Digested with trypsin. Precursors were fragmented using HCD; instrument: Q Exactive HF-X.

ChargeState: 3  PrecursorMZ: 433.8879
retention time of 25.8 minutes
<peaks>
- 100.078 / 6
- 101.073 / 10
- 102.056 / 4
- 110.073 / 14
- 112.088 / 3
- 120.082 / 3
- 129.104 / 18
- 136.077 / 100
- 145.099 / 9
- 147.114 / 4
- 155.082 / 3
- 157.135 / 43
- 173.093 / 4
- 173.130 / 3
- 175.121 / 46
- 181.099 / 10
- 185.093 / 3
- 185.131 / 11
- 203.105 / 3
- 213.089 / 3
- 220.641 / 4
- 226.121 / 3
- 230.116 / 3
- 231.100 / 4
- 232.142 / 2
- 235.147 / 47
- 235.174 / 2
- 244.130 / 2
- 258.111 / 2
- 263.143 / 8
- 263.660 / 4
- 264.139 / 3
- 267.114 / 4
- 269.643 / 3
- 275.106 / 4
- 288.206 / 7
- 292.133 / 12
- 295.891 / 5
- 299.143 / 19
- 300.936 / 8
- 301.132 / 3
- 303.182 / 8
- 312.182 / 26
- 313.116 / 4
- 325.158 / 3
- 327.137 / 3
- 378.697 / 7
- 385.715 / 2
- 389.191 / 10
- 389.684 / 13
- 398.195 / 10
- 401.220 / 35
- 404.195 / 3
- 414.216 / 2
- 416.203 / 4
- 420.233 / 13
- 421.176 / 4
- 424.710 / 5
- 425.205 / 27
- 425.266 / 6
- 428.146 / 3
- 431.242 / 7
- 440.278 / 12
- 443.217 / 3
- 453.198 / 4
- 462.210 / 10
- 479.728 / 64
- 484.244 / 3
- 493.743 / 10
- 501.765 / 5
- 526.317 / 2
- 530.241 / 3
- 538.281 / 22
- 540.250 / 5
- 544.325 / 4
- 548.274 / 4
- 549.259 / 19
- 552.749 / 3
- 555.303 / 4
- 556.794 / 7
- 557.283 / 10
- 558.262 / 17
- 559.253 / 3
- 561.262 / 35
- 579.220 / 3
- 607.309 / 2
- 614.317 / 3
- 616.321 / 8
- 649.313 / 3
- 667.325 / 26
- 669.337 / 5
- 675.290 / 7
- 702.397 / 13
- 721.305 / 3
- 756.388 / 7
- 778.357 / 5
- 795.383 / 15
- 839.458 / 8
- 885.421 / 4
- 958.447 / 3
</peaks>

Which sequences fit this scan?
AIETESNDKHR
Match confidence: secure
Other contenders: -

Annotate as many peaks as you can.
175.121 is y1 | 312.182 is y2 | 440.278 is y3 | 220.641 is y3(2+) | 555.303 is y4 | 756.388 is y6 | 378.697 is y6(2+) | 885.421 is y7 | 443.217 is y7(2+) | 493.743 is y8(2+) | 558.262 is y9(2+) | 185.131 is b2 | 538.281 is y4-NH3 | 269.643 is y4-NH3(2+) | 549.259 is y9-H2O(2+) | 157.135 is a2 | 102.056 is immonium E | 110.073 is immonium H | 112.088 is immonium R-NH3

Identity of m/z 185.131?
Assignment for m/z 185.131: b2, i.e. the first 2 residues (AI), charge 1+.